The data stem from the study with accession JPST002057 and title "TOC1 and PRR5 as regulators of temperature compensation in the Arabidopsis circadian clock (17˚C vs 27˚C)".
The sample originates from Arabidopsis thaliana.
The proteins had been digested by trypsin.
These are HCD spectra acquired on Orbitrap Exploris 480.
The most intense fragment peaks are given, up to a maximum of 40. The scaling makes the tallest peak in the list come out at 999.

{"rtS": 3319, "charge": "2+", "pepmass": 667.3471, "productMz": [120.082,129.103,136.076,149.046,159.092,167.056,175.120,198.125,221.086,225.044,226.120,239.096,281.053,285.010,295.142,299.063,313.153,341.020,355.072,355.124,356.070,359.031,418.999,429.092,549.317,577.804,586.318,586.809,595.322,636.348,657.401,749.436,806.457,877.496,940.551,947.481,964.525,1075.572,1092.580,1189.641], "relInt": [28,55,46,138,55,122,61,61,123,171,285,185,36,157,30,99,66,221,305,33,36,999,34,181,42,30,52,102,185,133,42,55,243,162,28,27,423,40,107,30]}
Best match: GSPQSAGLSFLNR - 0.99
Modifications: none | Formula: C57H92N18O19 | Theoretical neutral mass: 1332.6786 Da | Share of listed intensity explained: 34% | Bonds covered: 9 of 12 | Observed mass: 1332.680 Da | Order taken from the database: G1-S2, F10-N12
Identified fragments:
120.082 Imm-F
175.120 y1
295.142 int SPQ-H2O
313.153 int SPQ
549.317 y4
586.318 y11-H2O^2+
586.809 y11-NH3^2+
595.322 y11^2+
636.348 y5
749.436 y6
806.457 y7
877.496 y8
964.525 y9
1075.572 y10-NH3
1092.580 y10
1189.641 y11